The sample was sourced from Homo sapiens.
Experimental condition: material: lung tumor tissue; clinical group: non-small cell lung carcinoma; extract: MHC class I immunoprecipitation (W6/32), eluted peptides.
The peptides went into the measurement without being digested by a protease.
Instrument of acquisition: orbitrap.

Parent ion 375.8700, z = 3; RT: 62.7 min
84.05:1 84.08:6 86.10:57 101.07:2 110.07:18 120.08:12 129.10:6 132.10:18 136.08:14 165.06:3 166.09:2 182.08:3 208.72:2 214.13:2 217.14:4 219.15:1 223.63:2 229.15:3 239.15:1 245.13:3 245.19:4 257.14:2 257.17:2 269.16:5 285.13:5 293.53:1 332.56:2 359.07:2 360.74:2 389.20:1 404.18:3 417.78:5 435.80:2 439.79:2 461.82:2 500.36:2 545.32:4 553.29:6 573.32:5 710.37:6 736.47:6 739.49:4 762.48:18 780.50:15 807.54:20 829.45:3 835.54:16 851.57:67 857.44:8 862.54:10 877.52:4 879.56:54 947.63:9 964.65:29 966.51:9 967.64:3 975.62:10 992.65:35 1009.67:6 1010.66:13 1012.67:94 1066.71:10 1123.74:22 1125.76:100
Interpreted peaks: y1 = 132.10, y2 = 269.16, y4 = 553.29, b2 = 214.13, b5 = 573.32, b6 = 710.37, b7 = 857.44, a5 = 545.32, a7 = 829.45, imm. L/I = 86.10, imm. H = 110.07, imm. F = 120.08, imm. Y = 136.08
Plausible peptides:
1. GRYPVHFHL, 99%
Mass error: +0.2 ppm
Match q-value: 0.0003
Source protein: Cell surface hyaluronidase CEMIP2 (CEMIP2, Q9UHN6)
Protein positions: 545-553
Taxon: Homo sapiens
Order not fixed by the main ion series: G1-R2, Y3-V5